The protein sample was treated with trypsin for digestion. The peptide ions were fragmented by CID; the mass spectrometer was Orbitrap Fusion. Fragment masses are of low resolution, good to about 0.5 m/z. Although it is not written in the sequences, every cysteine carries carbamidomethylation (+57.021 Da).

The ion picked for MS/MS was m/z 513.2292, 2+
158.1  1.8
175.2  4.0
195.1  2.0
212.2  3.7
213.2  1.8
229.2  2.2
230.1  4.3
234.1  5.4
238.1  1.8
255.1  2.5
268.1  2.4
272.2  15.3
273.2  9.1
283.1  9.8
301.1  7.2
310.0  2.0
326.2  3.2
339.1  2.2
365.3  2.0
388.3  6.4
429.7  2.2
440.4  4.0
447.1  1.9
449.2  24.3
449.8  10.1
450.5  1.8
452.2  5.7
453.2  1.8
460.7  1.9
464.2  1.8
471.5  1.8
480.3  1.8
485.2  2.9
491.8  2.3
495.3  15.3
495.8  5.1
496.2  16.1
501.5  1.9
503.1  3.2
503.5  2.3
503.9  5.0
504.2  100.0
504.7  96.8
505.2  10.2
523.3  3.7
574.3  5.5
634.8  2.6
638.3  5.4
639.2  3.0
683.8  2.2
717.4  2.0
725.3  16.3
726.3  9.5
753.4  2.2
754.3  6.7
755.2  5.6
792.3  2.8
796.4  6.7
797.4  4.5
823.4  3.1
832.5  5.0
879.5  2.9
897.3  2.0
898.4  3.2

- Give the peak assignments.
  m/z 212.2: b3-H2O
m/z 230.1: b3
m/z 234.1: y2
m/z 283.1: b4-H2O
m/z 301.1: b4
m/z 388.3: b5
m/z 449.2: y9^2
m/z 452.2: y4
m/z 453.2: y4 isotope
m/z 485.2: b6-H2O
m/z 503.1: b6
m/z 504.2: precursor-H2O^2
m/z 523.3: y5
m/z 574.3: b7
m/z 638.3: y6
m/z 639.2: y6 isotope
m/z 725.3: y7
m/z 726.3: y7 isotope
m/z 792.3: b9
m/z 796.4: y8
m/z 897.3: y9

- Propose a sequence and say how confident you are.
  GATASDASMSK
Confidence: 99%

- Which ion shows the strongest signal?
  The signal at m/z 504.2 corresponds to precursor-H2O^2, namely the whole peptide after loss of water.

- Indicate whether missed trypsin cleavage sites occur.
  Missed cleavages: none.

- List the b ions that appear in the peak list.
  b3, b4, b5, b6, b7 and b9.

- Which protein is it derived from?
  Activator of Hsp90 ATPase AHSA1-like N-terminal domain-containing protein (AB1Y20_003076, A0AB34JAZ9), residues 226 to 236.